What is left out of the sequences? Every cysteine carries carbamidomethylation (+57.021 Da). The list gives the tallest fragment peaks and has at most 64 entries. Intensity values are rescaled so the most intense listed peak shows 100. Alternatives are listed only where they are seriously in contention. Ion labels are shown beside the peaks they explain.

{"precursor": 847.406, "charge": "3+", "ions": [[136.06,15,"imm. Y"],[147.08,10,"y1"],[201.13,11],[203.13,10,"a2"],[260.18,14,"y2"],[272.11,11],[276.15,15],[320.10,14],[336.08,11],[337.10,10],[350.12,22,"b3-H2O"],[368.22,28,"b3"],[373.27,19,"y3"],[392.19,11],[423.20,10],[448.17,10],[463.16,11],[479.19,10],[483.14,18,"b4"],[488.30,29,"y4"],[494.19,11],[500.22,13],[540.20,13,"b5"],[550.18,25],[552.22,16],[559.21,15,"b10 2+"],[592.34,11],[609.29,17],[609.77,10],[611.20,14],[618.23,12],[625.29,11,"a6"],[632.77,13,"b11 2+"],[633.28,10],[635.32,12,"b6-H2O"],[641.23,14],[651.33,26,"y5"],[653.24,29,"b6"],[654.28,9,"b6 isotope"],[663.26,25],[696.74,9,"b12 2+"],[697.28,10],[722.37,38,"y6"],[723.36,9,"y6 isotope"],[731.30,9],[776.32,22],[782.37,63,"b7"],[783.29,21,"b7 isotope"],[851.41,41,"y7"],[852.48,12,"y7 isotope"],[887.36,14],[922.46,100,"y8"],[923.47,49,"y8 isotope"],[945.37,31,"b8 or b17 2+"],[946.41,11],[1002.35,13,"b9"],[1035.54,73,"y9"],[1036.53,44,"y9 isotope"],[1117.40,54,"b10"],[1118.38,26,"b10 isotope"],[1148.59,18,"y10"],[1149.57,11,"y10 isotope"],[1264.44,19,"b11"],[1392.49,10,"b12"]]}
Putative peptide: MVHN(deam)GIEYGDM(ox)QLIAEAYDLLK (98%)
Modified residues: deamidation on N4 and oxidation on M11
Calculated mass: 2539.1975 Da
Source protein: 6-phosphogluconate dehydrogenase, decarboxylating (Tery_1834, Q114I4)
Protein's organism: Trichodesmium erythraeum
Neutral mass: 2539.196 Da

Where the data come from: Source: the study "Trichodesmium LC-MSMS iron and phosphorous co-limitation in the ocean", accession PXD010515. Organism of origin: Trichodesmium erythraeum IMS101. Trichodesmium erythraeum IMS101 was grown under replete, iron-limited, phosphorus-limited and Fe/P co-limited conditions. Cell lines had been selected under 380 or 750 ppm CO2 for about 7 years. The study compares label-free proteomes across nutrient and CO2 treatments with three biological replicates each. Experimental condition: strain: IMS101. enzyme=trypsin. The mass spectrometer was Orbitrap Fusion. Expect fragment mass errors of up to 0.5 m/z.